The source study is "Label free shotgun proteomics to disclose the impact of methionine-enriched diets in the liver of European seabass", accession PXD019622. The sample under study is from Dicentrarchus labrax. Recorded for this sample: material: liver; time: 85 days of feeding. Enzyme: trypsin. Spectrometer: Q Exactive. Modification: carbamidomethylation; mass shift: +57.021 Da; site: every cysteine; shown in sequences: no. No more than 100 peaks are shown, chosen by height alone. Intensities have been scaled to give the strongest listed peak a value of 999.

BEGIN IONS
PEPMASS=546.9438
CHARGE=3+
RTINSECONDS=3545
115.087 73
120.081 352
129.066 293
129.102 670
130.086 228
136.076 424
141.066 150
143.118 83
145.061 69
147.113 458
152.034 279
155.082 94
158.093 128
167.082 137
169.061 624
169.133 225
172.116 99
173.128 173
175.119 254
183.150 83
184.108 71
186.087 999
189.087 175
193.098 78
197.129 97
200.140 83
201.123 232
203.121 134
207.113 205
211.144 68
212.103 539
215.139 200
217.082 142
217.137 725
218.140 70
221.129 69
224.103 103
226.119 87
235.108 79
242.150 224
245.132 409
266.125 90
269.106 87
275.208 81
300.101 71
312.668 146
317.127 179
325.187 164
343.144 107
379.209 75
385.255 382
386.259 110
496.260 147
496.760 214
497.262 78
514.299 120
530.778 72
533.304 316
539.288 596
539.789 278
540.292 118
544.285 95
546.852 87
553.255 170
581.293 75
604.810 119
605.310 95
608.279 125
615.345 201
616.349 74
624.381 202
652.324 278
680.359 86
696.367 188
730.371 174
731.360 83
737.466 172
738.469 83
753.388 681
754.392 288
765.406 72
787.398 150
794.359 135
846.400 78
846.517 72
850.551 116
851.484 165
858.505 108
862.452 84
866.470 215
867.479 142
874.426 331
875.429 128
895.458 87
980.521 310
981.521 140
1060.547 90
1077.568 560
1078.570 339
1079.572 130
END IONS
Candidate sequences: {"GVMHQVLSGDTEPLR": "probable"}
Mods: none
Calculated mass: 1637.8195 Da
Explained intensity: 16%
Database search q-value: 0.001
Protein match: DnaJ homolog subfamily C member 11 (dnajc11a, A0A8C4GPD8)
Species: Dicentrarchus labrax
Peak labels: 129.10 -> a2 | 385.26 -> y3 | 874.43 -> y8 | 652.32 -> b6 | 175.12 -> y1 | 615.35 -> y5 | 730.37 -> y6 | 553.26 -> b5 | 787.40 -> y7 | 158.09 -> y1-17 | 875.43 -> y8 iso1 | 514.30 -> y4 | 386.26 -> y3 iso1 | 616.35 -> y5 iso1 | 765.41 -> b7
Probable co-eluting peptide: GQMLMPNIGYGSNKK, charge 3, m/z 546.61; its peaks: 147.11 -> y1 | 186.09 -> b2 | 275.21 -> y2 | 317.13 -> b3 | 533.30 -> y5 | 696.37 -> y6 | 753.39 -> y7 | 866.47 -> y8 | 980.52 -> y9 | 1077.57 -> y10